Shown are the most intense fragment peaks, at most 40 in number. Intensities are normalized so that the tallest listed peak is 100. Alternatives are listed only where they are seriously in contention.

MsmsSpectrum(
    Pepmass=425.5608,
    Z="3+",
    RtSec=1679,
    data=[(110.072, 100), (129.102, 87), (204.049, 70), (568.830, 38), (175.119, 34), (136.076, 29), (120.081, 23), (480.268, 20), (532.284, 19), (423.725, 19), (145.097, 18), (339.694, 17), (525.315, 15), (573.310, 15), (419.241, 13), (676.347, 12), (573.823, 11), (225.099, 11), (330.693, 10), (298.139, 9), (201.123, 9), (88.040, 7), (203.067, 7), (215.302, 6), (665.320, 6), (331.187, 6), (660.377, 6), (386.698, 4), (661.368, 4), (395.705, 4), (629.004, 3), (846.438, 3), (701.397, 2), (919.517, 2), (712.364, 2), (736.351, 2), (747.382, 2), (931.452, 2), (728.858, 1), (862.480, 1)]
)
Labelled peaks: y1 = 175.12, y5 = 532.28, y6 = 660.38, y6²⁺ = 330.69, y8 = 846.44, y8²⁺ = 423.73, y9²⁺ = 480.27, b2 = 203.07, y7-NH3²⁺ = 386.70, b3-H2O = 298.14, a1 = 88.04
Leading candidate: DSLLGEKGQTAR
Confidence: very strong
Mods: none
Chemical formula: C52H91N17O20
Mass error: -1.6 ppm
Species: Mus musculus
Observed mass: 1273.661 Da
Order not fixed by the main ion series: D1-S2, G5-E6, G8-A11

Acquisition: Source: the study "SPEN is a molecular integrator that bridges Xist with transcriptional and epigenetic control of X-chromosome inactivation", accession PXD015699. The sample under study is from Mus musculus. Experimental condition: material: nuclear extract; extract: GFP-trap immunoprecipitate. Proteolysis was carried out with trypsin. The spectra come from Q Exactive HF-X, and fragmentation was by HCD.